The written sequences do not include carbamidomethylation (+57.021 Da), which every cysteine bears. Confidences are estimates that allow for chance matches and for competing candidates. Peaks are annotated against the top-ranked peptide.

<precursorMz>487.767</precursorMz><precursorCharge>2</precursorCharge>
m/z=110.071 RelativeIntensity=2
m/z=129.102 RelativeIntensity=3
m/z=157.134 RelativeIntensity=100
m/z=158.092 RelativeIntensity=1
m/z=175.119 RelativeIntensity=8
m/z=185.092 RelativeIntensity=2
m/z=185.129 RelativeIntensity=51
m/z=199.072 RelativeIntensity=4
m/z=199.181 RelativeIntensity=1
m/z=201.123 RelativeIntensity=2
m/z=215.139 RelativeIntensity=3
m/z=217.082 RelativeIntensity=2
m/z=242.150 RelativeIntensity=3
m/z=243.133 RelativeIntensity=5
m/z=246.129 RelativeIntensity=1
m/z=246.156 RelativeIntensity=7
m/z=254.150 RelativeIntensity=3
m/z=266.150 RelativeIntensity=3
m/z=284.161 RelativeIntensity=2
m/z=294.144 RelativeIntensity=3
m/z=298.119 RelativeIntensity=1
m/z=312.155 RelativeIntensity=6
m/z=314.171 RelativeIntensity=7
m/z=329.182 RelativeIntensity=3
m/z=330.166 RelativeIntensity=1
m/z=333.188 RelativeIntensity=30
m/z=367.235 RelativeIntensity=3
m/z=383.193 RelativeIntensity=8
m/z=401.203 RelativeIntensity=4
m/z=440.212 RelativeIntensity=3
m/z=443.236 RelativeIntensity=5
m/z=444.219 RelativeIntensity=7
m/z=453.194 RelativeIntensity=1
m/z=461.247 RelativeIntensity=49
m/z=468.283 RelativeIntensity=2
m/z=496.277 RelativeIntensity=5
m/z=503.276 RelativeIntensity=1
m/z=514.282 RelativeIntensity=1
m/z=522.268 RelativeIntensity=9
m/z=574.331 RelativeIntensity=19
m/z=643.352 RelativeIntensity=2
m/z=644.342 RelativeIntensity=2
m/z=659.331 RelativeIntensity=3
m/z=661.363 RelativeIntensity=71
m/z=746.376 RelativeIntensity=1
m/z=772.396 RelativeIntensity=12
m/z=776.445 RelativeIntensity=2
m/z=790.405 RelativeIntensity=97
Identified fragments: 175.12 = y1 +R, 246.16 = y2 +A, 333.19 = y3 +S, 461.25 = y4 +Q, 574.33 = y5 +I, 661.36 = y6 +S, 790.41 = y7 +E, 185.13 = b2 +AL, 314.17 = b3 +E, 401.20 = b4 +S, 514.28 = b5 +I, 158.09 = y1-NH3, 443.24 = y4-H2O, 444.22 = y4-NH3, 643.35 = y6-H2O, 644.34 = y6-NH3, 772.40 = y7-H2O, 383.19 = b4-H2O, 496.28 = b5-H2O, 157.13 = a2, 199.07 = int ES-H2O, 201.12 = int SI, 215.14 = int LE-CO, 217.08 = int ES, 242.15 = int IQ, 243.13 = int LE, 312.16 = int LES-H2O, 329.18 = int SIQ, 330.17 = int LES
ID: ALESIQSAR [firm, 99%]
Mods: none; Elemental formula: C40H71N13O15; Monoisotopic mass: 973.5193 Da; Taxon: Homo sapiens; Order not shown by the fragments: A1-L2

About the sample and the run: Sample from Homo sapiens. Ions fragmented via HCD.